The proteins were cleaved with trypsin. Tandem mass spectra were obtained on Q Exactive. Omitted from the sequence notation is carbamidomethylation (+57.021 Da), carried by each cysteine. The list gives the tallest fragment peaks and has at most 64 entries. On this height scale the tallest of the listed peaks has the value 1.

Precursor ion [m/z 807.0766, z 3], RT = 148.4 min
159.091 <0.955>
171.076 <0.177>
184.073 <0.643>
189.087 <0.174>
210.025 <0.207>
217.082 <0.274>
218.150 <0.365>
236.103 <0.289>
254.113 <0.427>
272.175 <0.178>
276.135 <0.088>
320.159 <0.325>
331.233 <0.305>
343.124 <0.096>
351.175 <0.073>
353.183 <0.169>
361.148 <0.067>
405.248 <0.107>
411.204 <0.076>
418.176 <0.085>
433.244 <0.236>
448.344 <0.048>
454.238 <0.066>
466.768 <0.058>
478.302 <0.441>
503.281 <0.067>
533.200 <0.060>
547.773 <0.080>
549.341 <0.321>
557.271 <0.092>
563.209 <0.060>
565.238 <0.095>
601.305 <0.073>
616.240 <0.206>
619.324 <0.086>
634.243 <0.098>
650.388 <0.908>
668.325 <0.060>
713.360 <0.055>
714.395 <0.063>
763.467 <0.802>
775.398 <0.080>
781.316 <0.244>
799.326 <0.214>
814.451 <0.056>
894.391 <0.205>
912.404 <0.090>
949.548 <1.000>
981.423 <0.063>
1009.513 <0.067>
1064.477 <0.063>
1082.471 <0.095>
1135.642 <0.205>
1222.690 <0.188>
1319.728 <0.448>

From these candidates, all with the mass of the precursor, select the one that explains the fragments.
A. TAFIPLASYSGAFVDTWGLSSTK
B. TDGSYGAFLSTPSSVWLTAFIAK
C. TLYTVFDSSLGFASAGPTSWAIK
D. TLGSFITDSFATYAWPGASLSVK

B
Count of matched b and y ions: 2 for A, 13 for B, 1 for C and 0 for D.

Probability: 0.99
Peak assignments:
  159.091 imm(W)
  189.087 a_2
  217.082 b_2
  218.150 y_2
  276.135 internal GAF
  320.159 internal TAF
  331.233 y_3
  343.124 b_4-H2O
  433.244 internal LTAF
  466.768 y_8-NH3²⁺
  478.302 y_4
  549.341 y_5
  557.271 internal PSSVW
  563.209 b_6-H2O
  634.243 b_7-H2O
  650.388 y_6
  763.467 y_7
  781.316 b_8-H2O
  799.326 b_8
  894.391 b_9-H2O
  912.404 b_9
  949.548 y_8
  981.423 b_10-H2O
  1082.471 b_11-H2O
  1135.642 y_10
  1222.690 y_11
  1319.728 y_12